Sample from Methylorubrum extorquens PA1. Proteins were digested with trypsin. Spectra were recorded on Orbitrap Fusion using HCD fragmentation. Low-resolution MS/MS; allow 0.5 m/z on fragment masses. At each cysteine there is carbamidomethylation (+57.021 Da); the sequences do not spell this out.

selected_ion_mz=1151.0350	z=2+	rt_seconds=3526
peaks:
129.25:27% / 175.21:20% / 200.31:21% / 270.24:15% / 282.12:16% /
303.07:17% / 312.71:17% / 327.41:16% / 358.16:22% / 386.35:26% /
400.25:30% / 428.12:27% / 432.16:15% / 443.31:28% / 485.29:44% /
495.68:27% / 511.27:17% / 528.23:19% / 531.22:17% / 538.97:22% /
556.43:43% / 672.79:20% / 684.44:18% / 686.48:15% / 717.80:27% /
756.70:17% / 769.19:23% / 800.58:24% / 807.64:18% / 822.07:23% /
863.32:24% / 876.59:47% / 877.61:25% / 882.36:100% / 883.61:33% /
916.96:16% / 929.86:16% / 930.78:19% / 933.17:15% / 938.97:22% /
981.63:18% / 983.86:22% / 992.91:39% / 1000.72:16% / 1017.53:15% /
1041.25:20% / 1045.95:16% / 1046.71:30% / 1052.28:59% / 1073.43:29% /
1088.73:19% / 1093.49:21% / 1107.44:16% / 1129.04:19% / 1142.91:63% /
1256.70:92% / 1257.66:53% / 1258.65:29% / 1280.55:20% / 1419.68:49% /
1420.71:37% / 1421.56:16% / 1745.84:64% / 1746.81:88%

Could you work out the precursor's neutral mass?
Evaluating 2 × (m/z − 1.00728) gives 2300.055 Da.

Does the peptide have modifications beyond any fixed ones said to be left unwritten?
None.

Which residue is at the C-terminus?
R, that is, arginine.

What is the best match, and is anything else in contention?
- AKWGLPNDYPMTSASYSEQR [confident]

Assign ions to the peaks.
175.21 (y1), 200.31 (b2), 386.35 (b3), 432.16 (y3), 443.31 (b4), 556.43 (b5), 882.36 (b8), 1017.53 (a9), 1256.70 (y11), 1257.66 (y11 isotope), 1419.68 (y12), 1420.71 (y12 isotope), 1745.84 (y15)

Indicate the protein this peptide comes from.
MucR family transcriptional regulator (BK022_13620, A0A1S1P548), residues 106 to 125.

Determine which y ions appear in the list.
y1, y3, y11, y12 and y15.